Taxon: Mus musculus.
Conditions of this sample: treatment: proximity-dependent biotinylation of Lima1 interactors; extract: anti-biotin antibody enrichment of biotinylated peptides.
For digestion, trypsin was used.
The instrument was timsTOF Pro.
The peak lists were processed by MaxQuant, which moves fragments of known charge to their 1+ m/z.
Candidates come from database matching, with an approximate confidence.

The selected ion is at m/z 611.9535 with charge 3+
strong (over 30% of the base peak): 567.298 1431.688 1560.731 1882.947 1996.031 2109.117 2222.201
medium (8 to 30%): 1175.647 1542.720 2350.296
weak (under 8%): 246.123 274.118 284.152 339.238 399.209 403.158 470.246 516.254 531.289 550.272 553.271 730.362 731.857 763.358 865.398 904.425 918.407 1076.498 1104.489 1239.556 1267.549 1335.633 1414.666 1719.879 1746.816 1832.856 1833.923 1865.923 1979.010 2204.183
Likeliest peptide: SWEPFRDWYPAHSR
ID confidence: 0.99
PTMs: none; Molecular formula: C86H112N24O22; Intensity explained: 54%; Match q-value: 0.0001; From protein: Heat shock protein beta-1 (Hspb1, P14602); Measured neutral mass: 1832.839 Da; Peptide ends: one end was not made by the enzyme
Annotation:
m/z 1431.69: y11
m/z 1560.73: y12
m/z 567.30: y5
m/z 1542.72: y12-H2O
m/z 246.12: a2
m/z 274.12: b2
m/z 1104.49: b8
m/z 1414.67: y11-NH3
m/z 470.25: y4
m/z 284.15: y5(2+)
m/z 1746.82: y13
m/z 1239.56: a9
m/z 399.21: y3
m/z 550.27: y5-NH3
m/z 1267.55: b9
m/z 730.36: y6
m/z 918.41: b7
m/z 1076.50: a8
m/z 865.40: y13-NH3(2+)
m/z 516.25: int(PFRD)
m/z 403.16: b3